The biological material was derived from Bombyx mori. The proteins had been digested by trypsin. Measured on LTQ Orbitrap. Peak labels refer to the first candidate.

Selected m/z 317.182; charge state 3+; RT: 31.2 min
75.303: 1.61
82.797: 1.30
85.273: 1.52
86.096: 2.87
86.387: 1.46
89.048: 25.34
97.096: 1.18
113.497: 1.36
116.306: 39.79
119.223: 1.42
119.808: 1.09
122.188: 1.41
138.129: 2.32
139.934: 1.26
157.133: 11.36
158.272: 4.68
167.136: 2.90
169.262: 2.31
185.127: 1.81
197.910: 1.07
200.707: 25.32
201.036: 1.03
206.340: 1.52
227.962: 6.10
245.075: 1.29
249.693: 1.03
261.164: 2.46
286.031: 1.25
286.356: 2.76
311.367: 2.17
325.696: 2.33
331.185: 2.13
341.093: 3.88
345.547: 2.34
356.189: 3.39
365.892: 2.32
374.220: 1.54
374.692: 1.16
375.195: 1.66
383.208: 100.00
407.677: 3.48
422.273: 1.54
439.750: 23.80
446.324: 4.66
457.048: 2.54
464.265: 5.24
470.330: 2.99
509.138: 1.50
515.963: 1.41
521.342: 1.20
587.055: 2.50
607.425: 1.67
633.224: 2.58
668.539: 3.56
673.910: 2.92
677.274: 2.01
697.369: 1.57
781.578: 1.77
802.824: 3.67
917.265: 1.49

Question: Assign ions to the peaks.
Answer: {"422.273": "y3", "521.342": "y4", "325.696": "y5++", "383.208": "y6++", "439.750": "y7++", "185.127": "b2", "374.692": "y6-NH3++", "157.133": "a2", "245.075": "internal-DE", "86.096": "imm. L/I"}

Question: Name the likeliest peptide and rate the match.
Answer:
1. ALDEVFKK 0.90

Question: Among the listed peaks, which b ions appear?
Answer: b2.